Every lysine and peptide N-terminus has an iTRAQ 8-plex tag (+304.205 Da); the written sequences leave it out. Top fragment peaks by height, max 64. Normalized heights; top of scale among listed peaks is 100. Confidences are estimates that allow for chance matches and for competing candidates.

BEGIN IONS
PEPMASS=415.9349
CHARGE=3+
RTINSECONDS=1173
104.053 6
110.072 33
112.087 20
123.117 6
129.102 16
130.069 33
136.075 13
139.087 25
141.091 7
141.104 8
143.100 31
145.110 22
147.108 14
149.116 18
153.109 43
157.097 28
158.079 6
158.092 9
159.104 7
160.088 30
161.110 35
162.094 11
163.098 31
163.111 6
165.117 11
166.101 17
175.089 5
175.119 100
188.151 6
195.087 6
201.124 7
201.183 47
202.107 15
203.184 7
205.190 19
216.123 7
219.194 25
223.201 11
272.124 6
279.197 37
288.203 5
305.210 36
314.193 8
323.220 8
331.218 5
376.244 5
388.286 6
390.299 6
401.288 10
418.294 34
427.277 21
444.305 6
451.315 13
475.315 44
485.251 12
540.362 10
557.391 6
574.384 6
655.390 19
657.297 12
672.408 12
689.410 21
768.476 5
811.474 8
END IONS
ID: IGVDIIRR
Confidence: firm
PTMs: only the fixed ones | Monoisotopic mass: 1244.7872 Da | Mass error: -3.4 ppm | Explained intensity: 38% | Bond coverage: 7 of 7 | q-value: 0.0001 | Measured neutral mass: 1244.783 Da
What each peak is: [(112.09, "immonium R-NH3"), (158.09, "y1-NH3"), (175.12, "y1"), (272.12, "int(GVD)"), (279.20, "y4 2+"), (305.21, "tag ion"), (314.19, "y2-NH3"), (331.22, "y2"), (390.30, "a1"), (418.29, "b1"), (427.28, "y3-NH3"), (444.31, "y3"), (475.32, "b2"), (540.36, "y4-NH3"), (557.39, "y4"), (574.38, "b3"), (655.39, "y5-NH3"), (672.41, "y5"), (689.41, "b4"), (811.47, "y7-NH3")]

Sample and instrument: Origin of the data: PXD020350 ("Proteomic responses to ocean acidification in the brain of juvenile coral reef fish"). Organism(s): Acanthochromis polyacanthus. Experimental condition: material: whole brain; time: juvenile, 5 weeks old; extract: protein, tryptic peptides, SCX fractionated; mixed channels: control and elevated CO2 (short-term, long-term, inter-generational) for sensitive and tolerant parental phenotypes. The protease here was trypsin. Tandem mass spectra were obtained on Q Exactive HF.